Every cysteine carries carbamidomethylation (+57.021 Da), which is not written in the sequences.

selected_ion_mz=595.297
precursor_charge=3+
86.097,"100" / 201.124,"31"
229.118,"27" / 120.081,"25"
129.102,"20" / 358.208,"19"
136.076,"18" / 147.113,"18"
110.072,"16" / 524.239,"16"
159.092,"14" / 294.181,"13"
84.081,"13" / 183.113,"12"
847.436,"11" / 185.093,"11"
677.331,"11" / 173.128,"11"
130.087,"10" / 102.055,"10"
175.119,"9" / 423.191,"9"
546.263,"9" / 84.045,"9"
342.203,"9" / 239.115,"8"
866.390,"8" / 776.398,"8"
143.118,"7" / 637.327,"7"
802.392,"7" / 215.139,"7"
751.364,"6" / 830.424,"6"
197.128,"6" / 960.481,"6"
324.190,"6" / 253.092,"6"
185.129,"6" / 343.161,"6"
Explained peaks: y1 +K 147.113 | y2 +F 294.181 | y4 +HD 546.263 | y7 +NGI 830.424 | y1-H2O 129.102 | y1-NH3 130.087 | b6-H2O 637.327 | Imm-E-H2O 84.045 | Imm-K-NH3 84.081 | Imm-L/I 86.097 | Imm-E 102.055 | Imm-H 110.072 | Imm-F 120.081
Ranked matches:
1. IPSIEDGIENGIHDFK [85%]
2. anything else [15%]
Modifications: none
Calculated monoisotopic mass: 1782.8788 Da
Intensity explained: 47%
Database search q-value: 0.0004
Measured neutral mass: 1782.869 Da
Stretches of unproven order: I1-E9, N10-I12, H13-D14

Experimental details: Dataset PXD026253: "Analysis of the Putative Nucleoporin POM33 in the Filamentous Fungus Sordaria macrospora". Biological source: Sordaria macrospora. Recorded for this sample: material: mycelium; medium: biomalt maize medium (BMM), liquid; time: 3 days growth; extract: anti-TagRFP-T pulldown, in-gel tryptic digest. Protease: trypsin. Spectrometer: Q Exactive HF. Multiply charged fragments may be listed at their singly charged m/z, since the data were charge-deconvoluted.